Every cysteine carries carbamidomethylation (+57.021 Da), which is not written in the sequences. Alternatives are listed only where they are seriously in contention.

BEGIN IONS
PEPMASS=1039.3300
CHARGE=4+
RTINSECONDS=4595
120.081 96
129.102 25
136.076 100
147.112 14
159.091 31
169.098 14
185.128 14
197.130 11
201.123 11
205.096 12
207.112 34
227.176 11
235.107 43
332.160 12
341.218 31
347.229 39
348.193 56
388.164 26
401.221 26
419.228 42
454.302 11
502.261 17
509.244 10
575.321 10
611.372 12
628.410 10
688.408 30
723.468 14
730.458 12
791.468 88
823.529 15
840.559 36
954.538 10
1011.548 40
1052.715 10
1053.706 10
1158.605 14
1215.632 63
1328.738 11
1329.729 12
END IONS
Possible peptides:
#1 SFIALGVIGLVALYLVFGYGASLLCNLIGFGYPAYISIK picked at isotope +1, fairly confident
Mods: only the fixed ones | Elemental formula: C203H310N42O49S | Calculated monoisotopic mass: 4152.2778 Da | Backbone bonds with an ion: 12 of 38 | Protein's organism: Homo sapiens | Measured neutral mass: 4153.291 Da (M+1 peak) | Order not shown by the fragments: S1-F2, L5-V7, I8-L27, P33-I36, S37-I38
Ions assigned: [(120.08, "imm. F"), (129.10, "y(1)-H2O"), (136.08, "imm. Y"), (147.11, "y(1)"), (169.10, "int(PA)"), (185.13, "int(IA)"), (201.12, "int(SL)"), (205.10, "int(FG)"), (207.11, "a(2)"), (227.18, "int(LL)"), (235.11, "b(2)"), (332.16, "int(YPA)"), (341.22, "int(NLI)"), (347.23, "y(3)"), (348.19, "b(3)"), (388.16, "int(LCN)"), (401.22, "b(4)-H2O"), (419.23, "b(4)"), (688.41, "b(7)"), (791.47, "y(7)"), (954.54, "y(8)"), (1011.55, "y(9)"), (1158.61, "y(10)"), (1215.63, "y(11)"), (1328.74, "y(12)")]

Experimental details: Taxon: Homo sapiens. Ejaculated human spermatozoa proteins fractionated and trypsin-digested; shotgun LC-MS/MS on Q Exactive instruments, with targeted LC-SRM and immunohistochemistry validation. The sample: material: ejaculated spermatozoa. Digest: trypsin. The experiment used HCD for fragmentation.